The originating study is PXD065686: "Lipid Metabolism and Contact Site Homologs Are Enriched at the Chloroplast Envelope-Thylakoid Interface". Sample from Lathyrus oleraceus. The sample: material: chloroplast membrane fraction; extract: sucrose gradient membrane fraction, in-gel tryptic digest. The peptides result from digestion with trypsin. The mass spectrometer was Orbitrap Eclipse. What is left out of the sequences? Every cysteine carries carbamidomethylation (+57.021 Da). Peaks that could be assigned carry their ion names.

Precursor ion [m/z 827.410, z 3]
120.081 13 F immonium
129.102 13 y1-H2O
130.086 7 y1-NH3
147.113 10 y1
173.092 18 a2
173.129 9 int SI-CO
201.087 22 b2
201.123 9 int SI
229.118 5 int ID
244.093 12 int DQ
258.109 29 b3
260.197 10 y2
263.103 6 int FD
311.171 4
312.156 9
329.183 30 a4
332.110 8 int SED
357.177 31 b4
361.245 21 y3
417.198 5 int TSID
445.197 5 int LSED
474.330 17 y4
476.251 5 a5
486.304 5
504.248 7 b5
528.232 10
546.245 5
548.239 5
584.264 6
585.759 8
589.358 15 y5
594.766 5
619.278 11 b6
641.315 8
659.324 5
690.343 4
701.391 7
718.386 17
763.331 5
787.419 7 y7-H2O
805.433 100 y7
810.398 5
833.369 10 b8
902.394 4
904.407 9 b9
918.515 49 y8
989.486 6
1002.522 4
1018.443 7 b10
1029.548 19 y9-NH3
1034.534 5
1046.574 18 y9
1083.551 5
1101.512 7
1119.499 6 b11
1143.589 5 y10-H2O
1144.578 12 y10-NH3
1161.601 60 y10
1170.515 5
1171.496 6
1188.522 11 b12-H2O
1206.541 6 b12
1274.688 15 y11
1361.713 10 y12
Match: AEGVFDVDANTSIDQLSEDLTIK
Match confidence: confident
Mods: none
Chemical formula: C106H170N26O42
Calculated monoisotopic mass: 2479.1966 Da
Protein match: DUF21 domain-containing protein (KIW84_020221, A0A9D4Y6S5)
Protein positions: 516-538
Neutral mass: 2479.208 Da
Residues the ladder does not order: A1-E2, V7-D8, S17-E18